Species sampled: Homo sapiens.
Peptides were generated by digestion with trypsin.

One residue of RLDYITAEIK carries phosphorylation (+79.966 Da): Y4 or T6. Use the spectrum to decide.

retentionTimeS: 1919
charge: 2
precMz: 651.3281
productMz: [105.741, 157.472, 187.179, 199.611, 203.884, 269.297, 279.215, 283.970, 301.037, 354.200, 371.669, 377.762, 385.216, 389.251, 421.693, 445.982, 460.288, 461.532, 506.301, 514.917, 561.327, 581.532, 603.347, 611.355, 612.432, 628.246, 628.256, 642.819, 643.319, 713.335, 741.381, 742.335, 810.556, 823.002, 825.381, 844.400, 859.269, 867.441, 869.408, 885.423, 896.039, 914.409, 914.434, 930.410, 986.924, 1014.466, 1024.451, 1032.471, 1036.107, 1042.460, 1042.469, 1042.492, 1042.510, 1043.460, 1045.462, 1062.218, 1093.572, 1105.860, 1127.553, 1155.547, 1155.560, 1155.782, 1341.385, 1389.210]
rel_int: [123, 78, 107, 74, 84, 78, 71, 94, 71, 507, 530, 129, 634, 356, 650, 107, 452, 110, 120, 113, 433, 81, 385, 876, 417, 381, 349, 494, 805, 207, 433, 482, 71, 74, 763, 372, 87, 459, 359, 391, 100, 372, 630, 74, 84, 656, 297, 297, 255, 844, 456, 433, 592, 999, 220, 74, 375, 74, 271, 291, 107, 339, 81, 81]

Result: site Y4, RLDY[Phospho]ITAEIK. The assignment to Y4 agrees with y5 at 561.327 and b4 at 628.246, while the assignment to T6 does not.

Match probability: 98%
Assigned peaks: 385.216 b3, 421.693 b6^2, 561.327 y5, 628.246 b4, 642.819 prec-NH3^2, 1014.466 y8-H2O, 1024.451 b8-H2O, 1032.471 y8, 1042.460 b8, 1127.553 y9-H2O, 1155.547 b9